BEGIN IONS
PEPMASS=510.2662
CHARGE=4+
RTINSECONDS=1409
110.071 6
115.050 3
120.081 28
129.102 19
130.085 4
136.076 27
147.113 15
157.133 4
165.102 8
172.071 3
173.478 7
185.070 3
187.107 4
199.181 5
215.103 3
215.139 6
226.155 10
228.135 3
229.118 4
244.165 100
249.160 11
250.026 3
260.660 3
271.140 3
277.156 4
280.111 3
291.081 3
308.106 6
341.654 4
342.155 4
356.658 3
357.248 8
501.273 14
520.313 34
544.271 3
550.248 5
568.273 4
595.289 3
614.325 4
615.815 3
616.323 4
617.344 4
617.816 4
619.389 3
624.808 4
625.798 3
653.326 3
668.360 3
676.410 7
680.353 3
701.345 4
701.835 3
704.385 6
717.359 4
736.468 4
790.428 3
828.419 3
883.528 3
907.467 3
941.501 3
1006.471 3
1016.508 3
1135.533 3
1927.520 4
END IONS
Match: FC(cam)K(gg)K(gg)DVELNGVYIPK
How sure: fairly confident
Also possible: n/a
Modifications: carbamidomethylation on C2, a diglycine remnant of ubiquitin on K3 and a diglycine remnant of ubiquitin on K4
Molecular formula: C91H144N24O27S
Monoisotopic mass: 2037.0353 Da
Matched intensity: 69%
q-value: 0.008
Organism: Mus musculus
Measured neutral mass: 2037.036 Da
Order taken from the database: F1-C2, K4-V6
Fragment annotation: {"120.08": "F immonium", "129.10": "y1-H2O", "130.09": "y1-NH3", "136.08": "Y immonium", "147.11": "y1", "172.07": "int NG", "187.11": "int DV-CO", "215.10": "int DV", "226.16": "y2-H2O", "228.14": "int LN", "229.12": "int VE", "244.17": "y2", "249.16": "int YI-CO", "260.66": "y4 2+", "271.14": "int NGV", "277.16": "int YI", "280.11": "a2", "308.11": "b2", "357.25": "y3", "520.31": "y4", "550.25": "b3", "568.27": "b7 2+", "619.39": "y5", "624.81": "b8 2+", "676.41": "y6", "701.35": "b10-H2O 2+", "701.84": "b10-NH3 2+", "1006.47": "b6", "1135.53": "b7"}

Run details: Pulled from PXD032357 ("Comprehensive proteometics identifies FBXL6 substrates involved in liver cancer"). Material from Mus musculus was analysed. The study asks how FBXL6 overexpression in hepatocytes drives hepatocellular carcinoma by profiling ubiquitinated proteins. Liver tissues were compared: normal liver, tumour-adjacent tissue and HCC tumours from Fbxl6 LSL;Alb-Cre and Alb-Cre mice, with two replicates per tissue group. The digesting enzyme was trypsin. Instrument and fragmentation method: Orbitrap Fusion, HCD.